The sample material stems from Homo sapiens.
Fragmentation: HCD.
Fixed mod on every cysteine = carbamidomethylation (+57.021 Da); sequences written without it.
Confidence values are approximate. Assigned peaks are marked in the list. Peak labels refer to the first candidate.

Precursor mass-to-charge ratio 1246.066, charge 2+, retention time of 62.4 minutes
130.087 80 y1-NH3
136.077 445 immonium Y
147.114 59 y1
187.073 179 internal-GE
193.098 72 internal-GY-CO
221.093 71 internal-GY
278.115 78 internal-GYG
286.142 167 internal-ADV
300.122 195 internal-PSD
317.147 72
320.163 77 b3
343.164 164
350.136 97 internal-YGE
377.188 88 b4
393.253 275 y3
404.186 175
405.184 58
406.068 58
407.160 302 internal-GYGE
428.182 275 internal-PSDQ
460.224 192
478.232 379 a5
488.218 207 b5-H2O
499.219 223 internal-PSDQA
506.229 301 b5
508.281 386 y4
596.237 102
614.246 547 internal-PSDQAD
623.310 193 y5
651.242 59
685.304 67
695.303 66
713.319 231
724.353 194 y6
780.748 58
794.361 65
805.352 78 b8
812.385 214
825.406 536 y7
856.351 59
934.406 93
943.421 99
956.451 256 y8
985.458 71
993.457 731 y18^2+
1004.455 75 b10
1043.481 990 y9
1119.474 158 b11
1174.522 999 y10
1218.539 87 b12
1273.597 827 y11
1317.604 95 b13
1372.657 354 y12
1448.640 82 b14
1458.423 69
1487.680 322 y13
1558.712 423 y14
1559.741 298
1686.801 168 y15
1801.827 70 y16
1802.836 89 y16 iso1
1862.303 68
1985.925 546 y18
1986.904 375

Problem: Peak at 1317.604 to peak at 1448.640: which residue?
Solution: Spacing 131.036 -> methionine (M), residue mass 131.040.

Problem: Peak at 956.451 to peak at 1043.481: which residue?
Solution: With a residue mass of 87.032, serine (S) matches the gap of 87.030.

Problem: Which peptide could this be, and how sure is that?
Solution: VGYGEPSDQADVVMSMTTDDFVK [near certain, 99%]

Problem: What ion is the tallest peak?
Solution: The peak at m/z 1174.522 is the ion y10, which here means the last 10 residues (MSMTTDDFVK), charge 1+.